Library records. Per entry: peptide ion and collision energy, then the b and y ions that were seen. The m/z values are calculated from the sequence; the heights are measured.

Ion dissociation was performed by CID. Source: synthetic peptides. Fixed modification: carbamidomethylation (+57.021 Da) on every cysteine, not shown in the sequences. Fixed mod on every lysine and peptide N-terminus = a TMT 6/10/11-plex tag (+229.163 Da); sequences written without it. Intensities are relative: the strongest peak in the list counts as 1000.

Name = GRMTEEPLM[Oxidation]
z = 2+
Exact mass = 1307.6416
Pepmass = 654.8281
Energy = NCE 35
m/z|int|annotation
279.137|60|y2
338.194|20|b4(2+)
376.190|230|y3
402.715|160|b5(2+)
443.293|20|b2
467.237|660|b6(2+)
505.233|30|y4
515.763|330|b7(2+)
572.305|1000|b8(2+)
574.333|30|b3
675.381|20|b4
804.424|160|b5
933.466|480|b6
1030.519|10|b7
1143.603|150|b8
//

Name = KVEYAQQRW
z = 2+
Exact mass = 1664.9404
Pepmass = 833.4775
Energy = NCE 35
m/z|int|annotation
344.680|60|y5(2+)
361.198|40|y2
489.257|140|y3
490.733|20|y7(2+)
525.323|70|b5(2+)
540.267|20|y8(2+)
587.428|560|b1
589.353|270|b6(2+)
617.315|80|y4
653.382|330|b7(2+)
686.497|240|b2
688.353|170|y5
731.433|1000|b8(2+)
815.539|880|b3
851.416|670|y6
978.602|200|b4
980.458|230|y7
1049.640|210|b5
1079.527|490|y8
1177.698|280|b6
1305.757|200|b7
//

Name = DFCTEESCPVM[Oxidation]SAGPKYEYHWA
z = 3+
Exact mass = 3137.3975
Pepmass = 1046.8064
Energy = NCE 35
m/z|int|annotation
345.197|235|b1
413.193|176|y3
492.266|59|b2
576.257|118|y4
652.296|176|b3
661.840|176|y8(2+)
690.351|176|y9(2+)
705.299|118|y5
725.869|118|y10(2+)
753.344|176|b4
769.385|176|y11(2+)
842.903|294|y12(2+)
868.362|176|y6
882.386|470|b5
940.964|647|y14(2+)
1011.429|941|b6
1020.979|412|y15(2+)
1064.495|118|y16(2+)
1098.461|294|b7
1136.028|118|b16(2+)
1217.560|235|b17(2+)
1244.062|118|y19(2+)
1258.492|1000|b8
1282.081|647|b18(2+)
1322.673|294|y8
1324.077|235|y20(2+)
1355.545|59|b9
1363.613|529|b19(2+)
1379.695|412|y9
1397.611|118|y21(2+)
1450.732|176|y10
1454.613|294|b10
1537.764|176|y11
1684.799|59|y12
1759.718|59|b13
//